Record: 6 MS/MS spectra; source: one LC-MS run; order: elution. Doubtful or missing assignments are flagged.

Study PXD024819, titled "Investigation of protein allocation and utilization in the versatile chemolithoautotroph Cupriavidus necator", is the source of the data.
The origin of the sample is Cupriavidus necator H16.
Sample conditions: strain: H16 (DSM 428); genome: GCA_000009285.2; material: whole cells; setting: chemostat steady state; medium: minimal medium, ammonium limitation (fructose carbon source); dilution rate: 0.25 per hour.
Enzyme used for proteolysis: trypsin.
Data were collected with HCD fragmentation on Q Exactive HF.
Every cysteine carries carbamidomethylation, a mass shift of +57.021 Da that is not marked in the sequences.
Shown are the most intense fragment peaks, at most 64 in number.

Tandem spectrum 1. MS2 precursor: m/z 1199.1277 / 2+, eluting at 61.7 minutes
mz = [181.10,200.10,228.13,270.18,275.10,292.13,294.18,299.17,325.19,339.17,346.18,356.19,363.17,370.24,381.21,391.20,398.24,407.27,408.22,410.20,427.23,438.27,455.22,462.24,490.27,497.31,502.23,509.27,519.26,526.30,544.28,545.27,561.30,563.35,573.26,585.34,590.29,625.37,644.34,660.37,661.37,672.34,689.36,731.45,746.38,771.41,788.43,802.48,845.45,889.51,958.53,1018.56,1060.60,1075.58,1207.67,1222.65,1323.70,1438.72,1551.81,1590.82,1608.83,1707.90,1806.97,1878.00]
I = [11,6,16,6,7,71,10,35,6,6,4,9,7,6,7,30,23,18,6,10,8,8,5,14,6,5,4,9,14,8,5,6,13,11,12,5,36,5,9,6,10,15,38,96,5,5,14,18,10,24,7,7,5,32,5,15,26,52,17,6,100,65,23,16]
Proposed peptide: YQVQAVVGIDTFGESAPAGVLFK via the M+1 peak (confidence 99%)
Chemical formula: C111H170N26O33
Bond coverage: 18 of 22
Residues the ladder does not order: Y1-Q2, P17-A18, G19-V20, F22-K23
Identified fragments: 200.10 = int. QA | 228.13 = int. QV | 270.18 = int. AVV | 275.10 = b2-NH3 | 292.13 = b2 | 294.18 = y2 | 299.17 = int. VQA | 325.19 = int. PAGV | 356.19 = int. QVQ | 391.20 = b3 | 398.24 = int. VQAV | 407.27 = y3 | 427.23 = int. QVQA | 438.27 = int. PAGVL | 502.23 = b4-NH3 | 519.26 = b4 | 563.35 = y5 | 573.26 = b5-NH3 | 585.34 = int. PAGVLF | 590.29 = b5 | 661.37 = a6 | 672.34 = b6-NH3 | 689.36 = b6 | 731.45 = y7 | 771.41 = b7-NH3 | 788.43 = b7 | 802.48 = y8 | 845.45 = b8 | 889.51 = y9 | 958.53 = b9 | 1018.56 = y10 | 1075.58 = y11 | 1222.65 = y12 | 1323.70 = y13 | 1438.72 = y14 | 1551.81 = y15 | 1590.82 = y16-H2O | 1608.83 = y16 | 1707.90 = y17 | 1806.97 = y18 | 1878.00 = y19

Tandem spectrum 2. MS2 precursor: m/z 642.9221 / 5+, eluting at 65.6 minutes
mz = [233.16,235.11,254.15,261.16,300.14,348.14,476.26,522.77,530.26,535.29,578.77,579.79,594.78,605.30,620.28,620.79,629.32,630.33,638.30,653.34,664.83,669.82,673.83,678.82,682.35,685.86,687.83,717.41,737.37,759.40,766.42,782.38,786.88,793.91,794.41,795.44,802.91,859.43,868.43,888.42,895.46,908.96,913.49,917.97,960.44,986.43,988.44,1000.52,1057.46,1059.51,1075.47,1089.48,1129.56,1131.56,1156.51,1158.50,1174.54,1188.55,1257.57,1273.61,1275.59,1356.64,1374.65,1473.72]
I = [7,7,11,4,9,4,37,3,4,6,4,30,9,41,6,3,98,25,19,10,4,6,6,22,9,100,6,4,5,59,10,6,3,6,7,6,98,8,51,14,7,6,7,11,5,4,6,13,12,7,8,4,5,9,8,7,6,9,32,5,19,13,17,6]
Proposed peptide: VTAFDSTHTVESVVMSFIVNRPADEPGFR via the M+2 peak (confidence 99%)
Chemical formula: C142H218N38O45S
Bond coverage: 15 of 28
Residues the ladder does not order: V1-T9, P22-D24, P26-R29
Identified fragments: 233.16 = int. FI-CO | 235.11 = int. SF | 254.15 = b3-H2O | 261.16 = int. FI | 476.26 = y4 | 522.77 = y9 2+ | 530.26 = b10 2+ | 579.79 = y10 2+ | 594.78 = b11 2+ | 605.30 = y5 | 629.32 = y11 2+ | 638.30 = b12 2+ | 678.82 = b13-H2O 2+ | 685.86 = y12 2+ | 687.83 = b13 2+ | 737.37 = b14 2+ | 759.40 = y13 2+ | 793.91 = y14-H2O 2+ | 794.41 = y14-H2O 2+ isotope | 802.91 = y14 2+ | 859.43 = y15-H2O 2+ | 868.43 = y15 2+ | 888.42 = y8 | 908.96 = y16-H2O 2+ | 917.97 = y16 2+ | 960.44 = b9 | 1059.51 = b10 | 1188.55 = b11 | 1257.57 = b12-H2O | 1275.59 = b12 | 1356.64 = b13-H2O | 1374.65 = b13 | 1473.72 = b14

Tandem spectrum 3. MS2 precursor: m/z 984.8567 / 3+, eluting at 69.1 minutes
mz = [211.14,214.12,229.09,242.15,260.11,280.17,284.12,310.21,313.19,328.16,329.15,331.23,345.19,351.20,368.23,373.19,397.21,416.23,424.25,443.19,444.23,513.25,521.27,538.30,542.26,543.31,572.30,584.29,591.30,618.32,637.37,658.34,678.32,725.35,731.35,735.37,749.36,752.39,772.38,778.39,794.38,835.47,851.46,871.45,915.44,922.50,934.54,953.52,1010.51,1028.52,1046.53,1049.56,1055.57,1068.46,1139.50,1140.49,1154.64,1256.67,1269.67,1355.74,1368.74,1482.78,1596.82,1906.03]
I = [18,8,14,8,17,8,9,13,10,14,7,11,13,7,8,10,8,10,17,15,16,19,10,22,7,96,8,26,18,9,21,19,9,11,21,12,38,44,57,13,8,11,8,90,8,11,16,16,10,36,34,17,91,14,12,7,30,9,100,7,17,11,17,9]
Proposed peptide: MAGLAFSAPSIPLVNNVDVAIVNDPDAIK via the M+1 peak (confidence 99%)
Chemical formula: C132H215N33O41S
Bond coverage: 19 of 28
Residues the ladder does not order: M1-G3, P9-I11, P12-L13, A20-I21, P25-D26, A27-K29
Identified fragments: 211.14 = int. IP | 214.12 = int. VN | 229.09 = int. NN | 242.15 = int. AGL | 260.11 = b3 | 284.12 = int. PDA | 310.21 = int. PLV | 313.19 = int. AGLA | 328.16 = int. VNN | 329.15 = int. NVD | 331.23 = y3 | 345.19 = a4 | 373.19 = b4 | 397.21 = int. PDAI | 416.23 = a5 | 424.25 = int. PLVN | 443.19 = int. NNVD | 444.23 = b5 | 538.30 = int. PLVNN | 543.31 = y5 | 591.30 = b6 | 637.37 = int. PLVNNV | 658.34 = y6 | 678.32 = b7 | 731.35 = b8-H2O | 749.36 = b8 | 772.38 = y7 | 871.45 = y8 | 915.44 = b10-H2O | 953.52 = y18 2+ | 1028.52 = b11-H2O | 1046.53 = b11 | 1055.57 = y10 | 1154.64 = y11 | 1256.67 = b13 | 1269.67 = y12 | 1355.74 = b14 | 1368.74 = y13 | 1482.78 = y14 | 1596.82 = y15 | 1906.03 = y18

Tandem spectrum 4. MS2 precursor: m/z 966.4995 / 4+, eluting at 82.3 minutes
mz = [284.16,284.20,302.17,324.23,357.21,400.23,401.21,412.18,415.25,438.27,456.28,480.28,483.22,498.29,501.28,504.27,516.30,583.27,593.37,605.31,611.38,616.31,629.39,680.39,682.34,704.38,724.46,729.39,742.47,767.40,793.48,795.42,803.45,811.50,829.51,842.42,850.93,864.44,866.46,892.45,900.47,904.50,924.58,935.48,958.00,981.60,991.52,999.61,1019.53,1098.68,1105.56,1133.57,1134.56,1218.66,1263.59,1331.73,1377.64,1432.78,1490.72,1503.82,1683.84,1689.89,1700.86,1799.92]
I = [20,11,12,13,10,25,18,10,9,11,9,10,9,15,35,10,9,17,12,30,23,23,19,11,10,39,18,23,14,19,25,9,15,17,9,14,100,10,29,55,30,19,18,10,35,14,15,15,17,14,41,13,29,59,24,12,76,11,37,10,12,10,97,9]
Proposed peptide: not identified

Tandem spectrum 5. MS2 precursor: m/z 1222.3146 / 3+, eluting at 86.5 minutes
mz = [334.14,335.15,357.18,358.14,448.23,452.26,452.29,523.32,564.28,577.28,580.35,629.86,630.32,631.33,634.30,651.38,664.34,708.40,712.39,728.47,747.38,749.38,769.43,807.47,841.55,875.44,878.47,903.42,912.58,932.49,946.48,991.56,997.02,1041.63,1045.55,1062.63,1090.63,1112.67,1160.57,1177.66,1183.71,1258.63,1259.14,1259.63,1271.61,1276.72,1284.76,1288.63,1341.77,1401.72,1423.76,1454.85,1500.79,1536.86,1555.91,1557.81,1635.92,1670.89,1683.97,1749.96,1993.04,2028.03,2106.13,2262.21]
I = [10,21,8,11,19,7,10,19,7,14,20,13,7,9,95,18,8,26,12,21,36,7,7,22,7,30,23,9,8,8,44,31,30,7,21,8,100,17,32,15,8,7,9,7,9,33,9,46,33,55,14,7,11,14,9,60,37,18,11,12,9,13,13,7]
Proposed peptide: Q[Deamidated]ALRPDTILVSVMLVNNEIGVIQDVAQIGEICR (confidence 75%) or QALRPDTILVSVMLVN[Deamidated]NEIGVIQDVAQIGEICR (confidence 10%) or QALRPDTILVSVMLVNN[Deamidated]EIGVIQDVAQIGEICR (confidence 5%) or something else (confidence 10%)
Identified fragments (top candidate): 335.15 = y2 | 357.18 = int. NEI | 358.14 = int. NNE | 448.23 = y3 | 452.26 = b4-H2O | 577.28 = y4 | 634.30 = y5 | 664.34 = b6-H2O | 747.38 = y6 | 875.44 = y7 | 878.47 = b8-H2O | 946.48 = y8 | 991.56 = b9-H2O | 1045.55 = y9 | 1090.63 = b10-H2O | 1160.57 = y10 | 1177.66 = b11-H2O | 1271.61 = y11-NH3 | 1276.72 = b12-H2O | 1288.63 = y11 | 1401.72 = y12 | 1500.79 = y13 | 1557.81 = y14 | 1670.89 = y15 | 2028.03 = y18

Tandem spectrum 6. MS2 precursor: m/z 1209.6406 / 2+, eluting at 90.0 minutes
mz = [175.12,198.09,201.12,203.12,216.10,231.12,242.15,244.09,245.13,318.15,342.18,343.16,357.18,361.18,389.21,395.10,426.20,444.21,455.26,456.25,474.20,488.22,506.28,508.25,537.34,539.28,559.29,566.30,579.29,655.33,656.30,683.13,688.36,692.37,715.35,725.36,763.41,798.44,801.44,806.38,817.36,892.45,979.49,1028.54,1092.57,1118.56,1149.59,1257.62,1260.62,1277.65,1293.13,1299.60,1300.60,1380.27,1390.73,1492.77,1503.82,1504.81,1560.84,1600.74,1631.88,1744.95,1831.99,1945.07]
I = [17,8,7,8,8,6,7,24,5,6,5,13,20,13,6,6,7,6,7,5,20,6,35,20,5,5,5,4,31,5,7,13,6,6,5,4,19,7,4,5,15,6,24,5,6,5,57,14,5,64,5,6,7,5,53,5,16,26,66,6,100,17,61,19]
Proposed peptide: MVN[Deamidated]QISIAGLIQGLSEAIAFGER (confidence 75%) or MVNQ[Deamidated]ISIAGLIQGLSEAIAFGER (confidence 15%)
Identified fragments (top candidate): 175.12 = y1 | 201.12 = int. IS | 203.12 = a2 | 216.10 = int. N[Deamidated]Q-CO | 231.12 = b2 | 242.15 = int. QI | 244.09 = int. N[Deamidated]Q | 318.15 = a3 | 343.16 = int. VN[Deamidated]Q | 357.18 = int. N[Deamidated]QI | 361.18 = y3 | 444.21 = int. N[Deamidated]QIS | 456.25 = int. VN[Deamidated]QI | 474.20 = b4 | 508.25 = y4 | 566.30 = y11-H2O 2+ | 579.29 = y5 | 656.30 = b6-H2O | 692.37 = y6 | 763.41 = y7 | 892.45 = y8 | 979.49 = y9 | 1028.54 = b10 | 1092.57 = y10 | 1149.59 = y11 | 1260.62 = y12-NH3 | 1277.65 = y12 | 1390.73 = y13 | 1503.82 = y14 | 1504.81 = y14 isotope | 1560.84 = y15 | 1631.88 = y16 | 1744.95 = y17 | 1831.99 = y18 | 1945.07 = y19